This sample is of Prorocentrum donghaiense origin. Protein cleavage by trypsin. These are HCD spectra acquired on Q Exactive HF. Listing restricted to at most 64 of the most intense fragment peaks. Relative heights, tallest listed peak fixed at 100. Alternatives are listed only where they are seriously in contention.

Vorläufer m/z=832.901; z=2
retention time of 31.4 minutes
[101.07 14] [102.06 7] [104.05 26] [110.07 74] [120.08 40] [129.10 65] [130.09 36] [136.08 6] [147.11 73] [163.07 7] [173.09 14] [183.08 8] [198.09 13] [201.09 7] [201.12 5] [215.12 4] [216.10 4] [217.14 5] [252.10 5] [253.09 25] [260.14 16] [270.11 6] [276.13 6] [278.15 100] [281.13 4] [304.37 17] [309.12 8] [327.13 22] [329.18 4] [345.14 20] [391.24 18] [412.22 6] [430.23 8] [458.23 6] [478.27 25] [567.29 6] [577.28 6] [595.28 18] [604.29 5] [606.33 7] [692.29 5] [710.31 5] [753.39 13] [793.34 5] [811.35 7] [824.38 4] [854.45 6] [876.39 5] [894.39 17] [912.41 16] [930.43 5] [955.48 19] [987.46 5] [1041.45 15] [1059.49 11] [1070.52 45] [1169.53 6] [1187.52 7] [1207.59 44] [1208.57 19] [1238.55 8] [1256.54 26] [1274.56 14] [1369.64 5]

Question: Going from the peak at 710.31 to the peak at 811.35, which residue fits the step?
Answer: A residue mass of 101.05, that of threonine (T), matches the observed gap of 101.04.

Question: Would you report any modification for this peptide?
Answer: No, none.

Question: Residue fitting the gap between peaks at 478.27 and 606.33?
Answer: The spacing comes out at 128.06. That corresponds to glutamine (Q), residue mass 128.06.

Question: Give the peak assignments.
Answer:
* 147.11 = y1 +K
* 278.15 = y2 +M
* 391.24 = y3 +I
* 478.27 = y4 +S
* 606.33 = y5 +Q
* 753.39 = y6 +F
* 854.45 = y7 +T
* 955.48 = y8 +T
* 1070.52 = y9 +D
* 1207.59 = y10 +H
* 604.29 = y10 2+
* 201.09 = b2 +EA
* 345.14 = b4 +SG
* 458.23 = b5 +I
* 595.28 = b6 +H
* 710.31 = b7 +D
* 811.35 = b8 +T
* 912.41 = b9 +T
* 1059.49 = b10 +F
* 1187.52 = b11 +Q
* 1274.56 = b12 +S
* 129.10 = y1-H2O
* 130.09 = y1-NH3
* 260.14 = y2-H2O
* 183.08 = b2-H2O
* 270.11 = b3-H2O
* 327.13 = b4-H2O
* 577.28 = b6-H2O
* 692.29 = b7-H2O
* 793.34 = b8-H2O
* 894.39 = b9-H2O
* 1041.45 = b10-H2O
* 1169.53 = b11-H2O
* 1256.54 = b12-H2O
* 1369.64 = b13-H2O
* 102.06 = a1
* 173.09 = a2
* 430.23 = a5
* 567.29 = a6
* 824.38 = precursor-NH3 2+
* 198.09 = int(QS-H2O)
* 201.12 = int(SI)
* 216.10 = int(QS)
* 253.09 = int(HD)
* 276.13 = int(FQ)
* 329.18 = int(QSI)
* 101.07 = Q immonium
* 104.05 = M immonium
* 110.07 = H immonium
* 120.08 = F immonium

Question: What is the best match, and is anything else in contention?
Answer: EASGIHDTTFQSIMK, probability 99%

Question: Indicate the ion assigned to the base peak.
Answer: The signal at m/z 278.15 corresponds to y2, namely the last 2 residues (MK), charge 1+.

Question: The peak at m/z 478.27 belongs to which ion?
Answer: m/z 478.27 represents y4, namely the last 4 residues (SIMK), charge 1+.

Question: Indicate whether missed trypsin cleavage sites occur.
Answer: None were missed.